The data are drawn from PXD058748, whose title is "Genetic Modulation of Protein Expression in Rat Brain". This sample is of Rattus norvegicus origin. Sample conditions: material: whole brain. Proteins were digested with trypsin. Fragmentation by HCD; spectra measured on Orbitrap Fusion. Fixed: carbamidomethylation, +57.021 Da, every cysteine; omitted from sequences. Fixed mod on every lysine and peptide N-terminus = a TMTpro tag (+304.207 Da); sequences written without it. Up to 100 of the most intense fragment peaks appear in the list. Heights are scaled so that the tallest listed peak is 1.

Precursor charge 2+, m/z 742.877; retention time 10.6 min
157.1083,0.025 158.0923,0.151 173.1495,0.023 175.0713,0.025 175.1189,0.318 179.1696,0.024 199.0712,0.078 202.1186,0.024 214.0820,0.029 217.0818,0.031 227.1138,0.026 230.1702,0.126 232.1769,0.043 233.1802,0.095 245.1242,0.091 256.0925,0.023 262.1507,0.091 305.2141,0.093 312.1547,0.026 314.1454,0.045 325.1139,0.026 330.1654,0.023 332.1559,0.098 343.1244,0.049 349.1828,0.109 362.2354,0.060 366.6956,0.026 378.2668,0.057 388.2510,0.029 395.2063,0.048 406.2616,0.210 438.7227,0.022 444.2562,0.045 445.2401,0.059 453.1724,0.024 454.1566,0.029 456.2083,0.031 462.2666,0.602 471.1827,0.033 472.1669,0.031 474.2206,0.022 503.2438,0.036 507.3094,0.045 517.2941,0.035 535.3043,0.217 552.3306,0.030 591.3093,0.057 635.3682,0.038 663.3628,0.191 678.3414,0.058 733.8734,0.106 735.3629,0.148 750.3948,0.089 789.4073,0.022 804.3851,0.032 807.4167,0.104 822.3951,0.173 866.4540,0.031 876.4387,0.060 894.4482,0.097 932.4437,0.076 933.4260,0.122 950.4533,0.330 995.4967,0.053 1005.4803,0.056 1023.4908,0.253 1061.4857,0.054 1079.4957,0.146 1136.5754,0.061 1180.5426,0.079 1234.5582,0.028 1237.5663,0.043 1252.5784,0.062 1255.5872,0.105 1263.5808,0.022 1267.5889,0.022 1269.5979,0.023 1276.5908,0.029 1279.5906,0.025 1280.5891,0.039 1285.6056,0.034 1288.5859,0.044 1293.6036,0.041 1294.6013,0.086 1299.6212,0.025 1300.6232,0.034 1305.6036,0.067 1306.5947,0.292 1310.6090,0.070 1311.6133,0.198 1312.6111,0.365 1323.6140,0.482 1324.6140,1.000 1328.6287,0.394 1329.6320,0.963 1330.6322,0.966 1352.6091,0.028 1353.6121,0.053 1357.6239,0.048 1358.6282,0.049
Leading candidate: TEQSGSELSSR (0.99)
Modifications: only the fixed ones
Chemical formula: C53[13C]7H102N16[15N]2O25
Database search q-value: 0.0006
Peak identities: 157.1083 = y1-H2O | 158.0923 = y1-NH3 | 175.1189 = y1 | 245.1242 = y2-NH3 | 262.1507 = y2 | 305.2141 = tag ion | 312.1547 = internal-SEL-H2O | 330.1654 = internal-SEL | 332.1559 = y3-NH3 | 349.1828 = y3 | 378.2668 = a1 | 406.2616 = b1 | 444.2562 = y4-H2O | 445.2401 = y4-NH3 | 462.2666 = y4 | 507.3094 = a2 | 517.2941 = b2-H2O | 535.3043 = b2 | 591.3093 = y5 | 635.3682 = a3 | 663.3628 = b3 | 678.3414 = y6 | 733.8734 = p-H2O++ | 735.3629 = y7 | 750.3948 = b4 | 789.4073 = b5-H2O | 804.3851 = y8-H2O | 807.4167 = b5 | 822.3951 = y8 | 866.4540 = a6 | 876.4387 = b6-H2O | 894.4482 = b6 | 932.4437 = y9-H2O | 933.4260 = y9-NH3 | 950.4533 = y9 | 995.4967 = a7 | 1005.4803 = b7-H2O | 1023.4908 = b7 | 1061.4857 = y10-H2O | 1079.4957 = y10 | 1136.5754 = b8 | 1293.6036 = b10-NH3